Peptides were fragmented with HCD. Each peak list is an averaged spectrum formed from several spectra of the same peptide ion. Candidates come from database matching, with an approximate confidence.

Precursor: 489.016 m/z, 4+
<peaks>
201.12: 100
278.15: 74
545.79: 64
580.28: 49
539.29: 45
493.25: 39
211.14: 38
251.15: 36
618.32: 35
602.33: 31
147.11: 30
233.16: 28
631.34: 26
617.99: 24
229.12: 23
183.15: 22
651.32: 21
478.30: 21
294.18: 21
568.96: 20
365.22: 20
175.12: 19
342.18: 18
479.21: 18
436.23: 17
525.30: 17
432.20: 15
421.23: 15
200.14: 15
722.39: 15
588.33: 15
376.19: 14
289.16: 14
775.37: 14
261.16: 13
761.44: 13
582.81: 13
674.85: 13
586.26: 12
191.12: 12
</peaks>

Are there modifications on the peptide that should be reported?
No modifications to list.

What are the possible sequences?
NIHQQALRELVASGFNR (0.99)

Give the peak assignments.
  175.12 y1
  200.14 a2
  289.16 y2
  436.23 y3
  493.25 b4
  545.79 b9(2+)
  580.28 y5
  602.33 b10(2+)
  651.32 y6
  722.39 b13-NH3(2+)

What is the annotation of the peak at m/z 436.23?
The ion observed at m/z 436.23 is y3. It represents the last 3 residues (FNR), charge 1+.

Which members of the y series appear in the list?
y1, y2, y3, y5 and y6.